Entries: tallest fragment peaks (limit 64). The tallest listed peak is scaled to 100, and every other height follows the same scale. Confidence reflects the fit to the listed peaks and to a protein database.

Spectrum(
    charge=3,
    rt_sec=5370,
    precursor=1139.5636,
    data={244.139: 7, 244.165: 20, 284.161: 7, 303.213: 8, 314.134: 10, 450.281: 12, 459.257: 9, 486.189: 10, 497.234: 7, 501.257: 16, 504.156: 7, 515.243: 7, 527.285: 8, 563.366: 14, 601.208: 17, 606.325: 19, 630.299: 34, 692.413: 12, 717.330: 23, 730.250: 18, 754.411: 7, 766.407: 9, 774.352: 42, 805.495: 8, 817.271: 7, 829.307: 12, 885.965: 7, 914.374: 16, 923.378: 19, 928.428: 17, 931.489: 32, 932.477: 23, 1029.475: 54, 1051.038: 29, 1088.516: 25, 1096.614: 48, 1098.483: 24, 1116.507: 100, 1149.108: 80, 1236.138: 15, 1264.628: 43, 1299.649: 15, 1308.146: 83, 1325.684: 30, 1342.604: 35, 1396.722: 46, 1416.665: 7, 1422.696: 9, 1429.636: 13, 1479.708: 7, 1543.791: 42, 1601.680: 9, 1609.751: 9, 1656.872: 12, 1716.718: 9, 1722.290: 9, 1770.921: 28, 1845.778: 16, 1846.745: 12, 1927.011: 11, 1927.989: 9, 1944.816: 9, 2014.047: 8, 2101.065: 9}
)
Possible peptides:
1) AAVSASLSNMVLAPTLQSMQQNQDPEVFSQPK | 60%
Precursor neutral mass: 3415.669 Da
Assignments: y2 at 244.165 | y4 at 459.257 | y9-NH3^2 at 515.243 | y5 at 606.325 | y8 at 931.489 | y23-H2O^2 at 1299.649 | b15-NH3 at 1396.722 | y12 at 1416.665

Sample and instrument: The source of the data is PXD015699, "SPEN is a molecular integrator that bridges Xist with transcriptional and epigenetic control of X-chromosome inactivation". Organism(s): Mus musculus. Sample details: material: nuclear extract; extract: GFP-trap immunoprecipitate. Proteins were proteolysed with trypsin. Instrument: Q Exactive HF-X, HCD.